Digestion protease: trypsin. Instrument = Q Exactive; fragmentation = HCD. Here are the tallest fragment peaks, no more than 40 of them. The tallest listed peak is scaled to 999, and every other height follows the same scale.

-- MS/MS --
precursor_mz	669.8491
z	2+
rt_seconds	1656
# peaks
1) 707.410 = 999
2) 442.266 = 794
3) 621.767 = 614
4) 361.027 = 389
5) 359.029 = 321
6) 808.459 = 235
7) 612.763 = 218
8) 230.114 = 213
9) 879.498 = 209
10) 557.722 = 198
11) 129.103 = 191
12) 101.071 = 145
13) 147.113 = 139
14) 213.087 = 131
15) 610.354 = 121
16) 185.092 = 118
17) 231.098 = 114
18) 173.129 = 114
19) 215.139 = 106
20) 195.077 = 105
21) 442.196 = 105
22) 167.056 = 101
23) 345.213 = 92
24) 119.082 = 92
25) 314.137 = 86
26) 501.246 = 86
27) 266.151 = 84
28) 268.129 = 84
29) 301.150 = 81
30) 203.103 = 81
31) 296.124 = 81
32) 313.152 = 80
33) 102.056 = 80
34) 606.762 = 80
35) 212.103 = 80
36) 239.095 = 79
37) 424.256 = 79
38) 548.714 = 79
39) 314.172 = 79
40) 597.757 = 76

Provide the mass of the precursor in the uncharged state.
Evaluating 2 × (m/z − 1.00728) gives 1337.684 Da.

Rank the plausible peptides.
- ETTQATPPAPPTK: firm

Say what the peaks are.
707.410 y7, 442.266 y4, 808.459 y8, 230.114 int TQ, 879.498 y9, 129.103 y1-H2O, 101.071 immonium Q, 147.113 y1, 213.087 b2-H2O, 610.354 y6, 231.098 b2, 442.196 b4-H2O, 345.213 y3, 314.137 b3-H2O, 266.151 int PPA, 301.150 int TQA, 203.103 a2, 102.056 a1, 212.103 int TQ-H2O, 424.256 y4-H2O

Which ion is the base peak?
At m/z 707.410 the ion is y7, which denotes the last 7 residues (PPAPPTK), charge 1+.

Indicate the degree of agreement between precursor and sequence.
The calculated value is m/z 669.8486, and the resulting error is +0.7 ppm.

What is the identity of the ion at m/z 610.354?
m/z 610.354: y6, the last 6 residues (PAPPTK), charge 1+.